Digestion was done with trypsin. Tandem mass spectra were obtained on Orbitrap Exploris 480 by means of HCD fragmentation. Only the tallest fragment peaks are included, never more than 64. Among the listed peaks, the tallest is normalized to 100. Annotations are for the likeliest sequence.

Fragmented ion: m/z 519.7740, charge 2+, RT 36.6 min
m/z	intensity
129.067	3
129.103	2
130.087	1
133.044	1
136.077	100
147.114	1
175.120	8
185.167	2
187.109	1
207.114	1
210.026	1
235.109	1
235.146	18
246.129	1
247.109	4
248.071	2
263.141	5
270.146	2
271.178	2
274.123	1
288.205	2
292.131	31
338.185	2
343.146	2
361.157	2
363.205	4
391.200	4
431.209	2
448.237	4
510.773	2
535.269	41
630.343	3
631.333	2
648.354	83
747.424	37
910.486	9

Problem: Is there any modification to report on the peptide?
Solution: Yes. To report: carbamidomethylation on C7.

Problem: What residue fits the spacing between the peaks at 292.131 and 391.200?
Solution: The step is 99.069; valine (V) has residue mass 99.068 and matches it.

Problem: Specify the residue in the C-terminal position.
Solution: R (arginine).

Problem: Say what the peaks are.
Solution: {"y1 +R": 175.120, "y2 +I": 288.205, "y3 +C[Carbamidomethyl]": 448.237, "y4 +S": 535.269, "y5 +I": 648.354, "y6 +V": 747.424, "y7 +Y": 910.486, "b2 +GA": 129.067, "b3 +Y": 292.131, "b4 +V": 391.200, "y2-NH3": 271.178, "y3-NH3": 431.209, "y5-H2O": 630.343, "y5-NH3": 631.333, "b3-H2O": 274.123, "a4": 363.205, "parent-H2O 2+": 510.773, "int. AY-CO": 207.114, "int. AY": 235.109, "int. YV-CO": 235.146, "int. SC[Carbamidomethyl]": 248.071, "int. YV": 263.141, "int. ISC[Carbamidomethyl]-H2O": 343.146, "int. ISC[Carbamidomethyl]": 361.157, "immonium C(cam)": 133.044, "immonium Y": 136.077}

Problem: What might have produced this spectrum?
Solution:
#1 GAYVISC[Carbamidomethyl]IR [99%]